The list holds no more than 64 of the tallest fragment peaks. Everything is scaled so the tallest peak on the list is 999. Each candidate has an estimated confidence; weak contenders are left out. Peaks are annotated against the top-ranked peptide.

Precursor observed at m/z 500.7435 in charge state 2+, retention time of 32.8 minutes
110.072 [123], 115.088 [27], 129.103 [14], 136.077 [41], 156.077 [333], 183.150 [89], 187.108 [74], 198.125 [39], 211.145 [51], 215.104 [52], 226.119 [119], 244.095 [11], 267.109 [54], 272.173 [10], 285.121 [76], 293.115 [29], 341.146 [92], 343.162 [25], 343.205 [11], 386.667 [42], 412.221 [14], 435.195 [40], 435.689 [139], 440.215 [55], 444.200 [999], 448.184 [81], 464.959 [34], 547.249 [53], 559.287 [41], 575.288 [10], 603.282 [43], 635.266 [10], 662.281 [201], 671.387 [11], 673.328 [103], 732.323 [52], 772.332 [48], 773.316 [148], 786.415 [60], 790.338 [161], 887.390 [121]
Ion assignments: 110.072 immonium H, 136.077 immonium Y, 156.077 y1, 183.150 a2, 187.108 int. DV-CO, 198.125 int. PQ-CO, 211.145 b2, 215.104 int. DV, 226.119 int. PQ, 244.095 int. QD, 267.109 y2-H2O, 285.121 y2, 293.115 int. YE, 341.146 int. PQD, 343.162 int. QDV, 386.667 y6-H2O^2+, 435.195 y7-H2O^2+, 435.689 y7-NH3^2+, 440.215 int. PQDV, 444.200 y7^2+, 448.184 y3, 547.249 y4, 603.282 int. PQDVY, 662.281 y5, 732.323 int. PQDVYE, 772.332 y6-H2O, 773.316 y6-NH3, 790.338 y6, 887.390 y7
First choice: LPQDVYEH
Probability: 0.99
PTMs: none
Molecular formula: C45H65N11O15
Calculated mass: 999.4662 Da
Error: +6.3 ppm
Intensity explained: 91%
Bond coverage: 7 of 7
Protein match: Dead end protein homolog 1 (DND1, Q8IYX4)
Taxon: Homo sapiens
Measured neutral mass: 999.472 Da
Order taken from the database: none

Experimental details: This sample is of Homo sapiens origin. These are HCD spectra.